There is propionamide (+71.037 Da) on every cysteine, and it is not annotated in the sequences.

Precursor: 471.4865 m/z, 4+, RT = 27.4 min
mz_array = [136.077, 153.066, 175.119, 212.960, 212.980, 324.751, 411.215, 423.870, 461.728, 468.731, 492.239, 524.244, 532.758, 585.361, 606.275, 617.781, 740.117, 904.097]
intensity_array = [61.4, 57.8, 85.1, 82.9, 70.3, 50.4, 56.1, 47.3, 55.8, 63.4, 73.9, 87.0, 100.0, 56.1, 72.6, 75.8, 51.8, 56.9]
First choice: KLTELSM[Oxidation]QDEELM[Oxidation]KR
Est. probability: 0.90
Modified residues: oxidation on M7 and oxidation on M13 | Elemental formula: C77H135N21O29S2 | Precursor error: -0.4 ppm | Share of listed intensity explained: 43% | Backbone bonds with an ion: 6 of 14 | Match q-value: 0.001 | Protein match: Mitochondrial import inner membrane translocase subunit Tim10 (TIMM10, Q2NKR1) | Position in protein: 68-82 | Taxon: Bos taurus | Observed mass: 1881.917 Da | Residues whose order the peaks leave open: K1-L5, E10-K14
Peaks accounted for: 175.119 -> y(1), 411.215 -> y(6)++, 468.731 -> y(7)++, 524.244 -> y(8)-NH3++, 532.758 -> y(8)++, 585.361 -> b(5), 606.275 -> y(9)++

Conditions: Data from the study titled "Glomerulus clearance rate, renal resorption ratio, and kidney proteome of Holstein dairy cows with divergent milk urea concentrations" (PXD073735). The sample material stems from Bos taurus. The sample: strain: German Holstein; material: kidney cortex and medulla; medium: total mixed ration, 15% crude protein. Enzyme: trypsin. Spectrometer: Q Exactive HF.